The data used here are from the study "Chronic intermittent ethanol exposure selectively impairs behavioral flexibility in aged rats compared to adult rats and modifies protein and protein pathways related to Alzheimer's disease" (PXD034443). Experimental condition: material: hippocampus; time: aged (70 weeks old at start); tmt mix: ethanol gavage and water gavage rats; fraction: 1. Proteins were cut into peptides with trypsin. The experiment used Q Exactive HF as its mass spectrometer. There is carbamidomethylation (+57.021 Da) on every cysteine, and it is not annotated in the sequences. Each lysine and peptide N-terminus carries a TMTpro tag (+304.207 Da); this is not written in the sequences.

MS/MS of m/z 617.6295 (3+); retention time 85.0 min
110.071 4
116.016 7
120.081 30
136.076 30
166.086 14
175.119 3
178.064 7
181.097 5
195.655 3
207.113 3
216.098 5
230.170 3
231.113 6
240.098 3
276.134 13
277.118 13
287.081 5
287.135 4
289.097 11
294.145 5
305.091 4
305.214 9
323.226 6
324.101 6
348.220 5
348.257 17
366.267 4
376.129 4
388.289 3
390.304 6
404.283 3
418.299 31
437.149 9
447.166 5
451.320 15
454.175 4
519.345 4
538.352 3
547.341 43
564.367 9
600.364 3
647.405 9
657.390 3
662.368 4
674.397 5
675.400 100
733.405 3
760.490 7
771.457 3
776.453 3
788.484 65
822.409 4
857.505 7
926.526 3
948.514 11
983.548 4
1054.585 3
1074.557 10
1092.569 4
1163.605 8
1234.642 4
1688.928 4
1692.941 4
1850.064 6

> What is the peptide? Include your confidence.
IEQLCSGAAYCQF
Conf.: very strong, 99%

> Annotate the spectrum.
ion	m/z
imm. F	120.081
imm. Y	136.076
y1	166.086
int(SGA)	216.098
y2-H2O	276.134
y2-NH3	277.118
int(CSG-H2O)	287.081
int(SGAA)	287.135
int(CQ)	289.097
y2	294.145
int(CSG)	305.091
whole tag	305.214
int(YC)	324.101
int(CSGA)	376.129
a1	390.304
b1	418.299
y3-NH3	437.149
y3	454.175
a2	519.345
b2	547.341
a3	647.405
b3-H2O	657.390
b3	675.400
a4	760.490
b4-NH3	771.457
b4	788.484
b5	948.514
b7-H2O	1074.557
b7	1092.569
b8	1163.605
b9	1234.642

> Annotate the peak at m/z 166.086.
mz=166.086; ion=y1; description=the last residue (F), charge 1+